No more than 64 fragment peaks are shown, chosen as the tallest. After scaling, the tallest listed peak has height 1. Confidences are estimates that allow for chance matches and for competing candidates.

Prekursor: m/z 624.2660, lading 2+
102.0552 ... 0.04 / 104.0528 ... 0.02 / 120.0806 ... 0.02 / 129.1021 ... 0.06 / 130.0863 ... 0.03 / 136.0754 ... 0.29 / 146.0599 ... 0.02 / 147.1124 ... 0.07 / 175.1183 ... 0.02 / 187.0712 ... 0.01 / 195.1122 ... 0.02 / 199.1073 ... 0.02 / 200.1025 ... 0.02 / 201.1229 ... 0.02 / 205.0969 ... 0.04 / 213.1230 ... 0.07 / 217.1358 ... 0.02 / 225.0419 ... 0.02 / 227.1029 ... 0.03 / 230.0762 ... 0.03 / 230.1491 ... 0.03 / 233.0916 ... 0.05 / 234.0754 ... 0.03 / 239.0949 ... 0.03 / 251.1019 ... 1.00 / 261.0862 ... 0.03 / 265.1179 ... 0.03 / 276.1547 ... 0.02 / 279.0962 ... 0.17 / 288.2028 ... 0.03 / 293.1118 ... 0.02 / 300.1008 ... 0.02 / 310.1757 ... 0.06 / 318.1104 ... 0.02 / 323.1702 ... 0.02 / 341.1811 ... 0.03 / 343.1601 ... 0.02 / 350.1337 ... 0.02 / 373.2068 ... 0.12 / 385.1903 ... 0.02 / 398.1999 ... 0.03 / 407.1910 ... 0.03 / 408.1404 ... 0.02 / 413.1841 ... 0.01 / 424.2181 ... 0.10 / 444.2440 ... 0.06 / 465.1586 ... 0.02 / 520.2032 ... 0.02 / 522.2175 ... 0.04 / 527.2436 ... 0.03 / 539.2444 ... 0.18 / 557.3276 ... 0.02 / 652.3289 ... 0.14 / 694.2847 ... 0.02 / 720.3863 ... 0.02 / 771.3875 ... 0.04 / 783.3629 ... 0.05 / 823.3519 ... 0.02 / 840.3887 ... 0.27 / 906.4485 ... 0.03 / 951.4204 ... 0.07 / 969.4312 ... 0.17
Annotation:
y1 +K: 147.1124
y2 +Y: 310.1757
y3 +N: 424.2181
y4 +D: 539.2444
y5 +I: 652.3289
y6 +M: 783.3629
y7 +G: 840.3887
y8 +E: 969.4312
b2 +N[Deamidated]Y: 279.0962
b3 +E: 408.1404
b4 +G: 465.1586
y1-18: 129.1021
y1-17: 130.0863
y3-17: 407.1910
y4-17: 522.2175
y8-18: 951.4204
b2-18: 261.0862
a2: 251.1019
internal EG: 187.0712
internal DN: 230.0762
internal YE-28: 265.1179
internal YE: 293.1118
internal EGM-18: 300.1008
internal EGM: 318.1104
internal IDN: 343.1601
internal YEG: 350.1337
Imm-E: 102.0552
Imm-M: 104.0528
Imm-Y: 136.0754
Likeliest peptide: N[Deamidated]YEGMIDNYK
Estimated confidence: secure
Mods: deamidation on N1; Backbone bonds with an ion: 8 of 9; Measured neutral mass: 1246.517 Da

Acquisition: The sample is from Homo sapiens. The sample was digested using trypsin. Dissociation method: HCD.